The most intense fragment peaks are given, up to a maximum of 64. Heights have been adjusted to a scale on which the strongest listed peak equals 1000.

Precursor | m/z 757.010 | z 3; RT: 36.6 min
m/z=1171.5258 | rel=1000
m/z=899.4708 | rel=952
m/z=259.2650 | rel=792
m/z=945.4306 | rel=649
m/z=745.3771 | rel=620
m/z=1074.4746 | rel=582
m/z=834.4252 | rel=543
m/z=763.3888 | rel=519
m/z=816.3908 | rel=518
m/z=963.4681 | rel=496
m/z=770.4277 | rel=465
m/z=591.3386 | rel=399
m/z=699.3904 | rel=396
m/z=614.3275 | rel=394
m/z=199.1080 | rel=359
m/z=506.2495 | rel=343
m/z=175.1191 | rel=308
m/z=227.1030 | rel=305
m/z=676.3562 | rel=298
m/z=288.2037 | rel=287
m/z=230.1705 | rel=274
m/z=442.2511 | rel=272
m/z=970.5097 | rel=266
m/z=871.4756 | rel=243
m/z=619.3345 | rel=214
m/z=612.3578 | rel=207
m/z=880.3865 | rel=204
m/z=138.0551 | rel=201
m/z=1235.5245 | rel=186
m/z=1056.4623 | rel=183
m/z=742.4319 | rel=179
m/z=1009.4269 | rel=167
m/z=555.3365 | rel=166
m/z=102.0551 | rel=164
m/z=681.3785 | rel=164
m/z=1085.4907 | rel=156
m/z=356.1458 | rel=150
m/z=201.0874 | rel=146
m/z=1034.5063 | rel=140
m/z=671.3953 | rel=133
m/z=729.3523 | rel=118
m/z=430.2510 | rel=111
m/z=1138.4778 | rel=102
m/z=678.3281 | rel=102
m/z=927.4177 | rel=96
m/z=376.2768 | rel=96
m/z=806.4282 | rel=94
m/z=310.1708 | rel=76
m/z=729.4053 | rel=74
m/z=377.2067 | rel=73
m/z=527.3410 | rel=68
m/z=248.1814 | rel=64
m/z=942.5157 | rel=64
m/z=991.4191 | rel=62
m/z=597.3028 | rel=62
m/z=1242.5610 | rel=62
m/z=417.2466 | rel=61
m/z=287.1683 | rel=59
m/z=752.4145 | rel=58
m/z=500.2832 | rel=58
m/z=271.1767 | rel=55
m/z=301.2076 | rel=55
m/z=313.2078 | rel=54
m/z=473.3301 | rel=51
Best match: [TMT6plex]-M[Oxidation]EIGSAEAPEESDNM[Oxidation]EIR
Estimated probability: 99%
Mods: a TMT 6/10/11-plex tag on the N-terminus, oxidation on M1 and oxidation on M15 | Matched intensity: 76% | From protein: Cell shape-determining protein MreB (mreB, Q01465) | Observed mass: 2268.008 Da
Peak labels:
- y1, 175.1191
- y2, 288.2037
- y3, 417.2466
- y5, 678.3281
- y7, 880.3865
- y8, 1009.4269
- y9, 1138.4778
- y10, 1235.5245
- b1, 377.2067
- b2, 506.2495
- b3, 619.3345
- b4, 676.3562
- b5, 763.3888
- b6, 834.4252
- b7, 963.4681
- b8, 1034.5063
- y2-NH3, 271.1767
- y4-CH4SO, 500.2832
- y5-CH4SO, 614.3275
- y6-CH4SO, 729.3523
- y7-CH4SO, 816.3908
- y8-CH4SO, 945.4306
- y8-H2O, 991.4191
- y9-CH4SO, 1074.4746
- y10-CH4SO, 1171.5258
- y11-CH4SO, 1242.5610
- b2-CH4SO, 442.2511
- b3-CH4SO, 555.3365
- b4-CH4SO, 612.3578
- b5-CH4SO, 699.3904
- b5-H2O, 745.3771
- b6-CH4SO, 770.4277
- b7-CH4SO, 899.4708
- b8-CH4SO, 970.5097
- a3, 591.3386
- a6, 806.4282
- internal-PEE, 356.1458
- imm. E, 102.0551
- tag ion, 230.1705

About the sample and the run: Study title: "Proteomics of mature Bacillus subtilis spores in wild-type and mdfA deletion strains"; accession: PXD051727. The analysed material came from Bacillus subtilis PY79. Recorded for this sample: strain: PY79; material: mature spores; extract: high pH reversed-phase peptide fraction; fraction: 1. Enzymatic digestion was performed using trypsin. Instrument for these spectra: Orbitrap Fusion.